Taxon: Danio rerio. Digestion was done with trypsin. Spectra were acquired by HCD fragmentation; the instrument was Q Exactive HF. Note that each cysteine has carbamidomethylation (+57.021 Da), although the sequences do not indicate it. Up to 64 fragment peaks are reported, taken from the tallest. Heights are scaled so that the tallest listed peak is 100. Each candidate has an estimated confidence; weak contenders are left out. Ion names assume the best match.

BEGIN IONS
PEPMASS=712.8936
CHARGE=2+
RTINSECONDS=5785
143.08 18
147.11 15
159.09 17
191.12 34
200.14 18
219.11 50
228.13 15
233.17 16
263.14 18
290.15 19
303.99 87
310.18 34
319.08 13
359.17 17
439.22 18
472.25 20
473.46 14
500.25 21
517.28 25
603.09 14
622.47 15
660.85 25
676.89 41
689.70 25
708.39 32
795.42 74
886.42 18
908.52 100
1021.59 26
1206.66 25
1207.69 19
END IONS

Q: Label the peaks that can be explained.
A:
- int. AA, 143.08
- y1, 147.11
- a2, 191.12
- int. NL-CO, 200.14
- b2, 219.11
- int. NL, 228.13
- b3, 290.15
- y2, 310.18
- y3, 439.22
- b5-NH3, 500.25
- b5, 517.28
- y6, 708.39
- y7, 795.42
- y8, 908.52
- y9, 1021.59
- y11, 1206.66

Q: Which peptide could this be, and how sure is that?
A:
  FAANLISGVLEYK - confident, 99%

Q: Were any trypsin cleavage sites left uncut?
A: Count: 0.

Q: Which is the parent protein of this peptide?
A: Choline O-acetyltransferase (chat, B2ZGJ1), residues 121 to 133.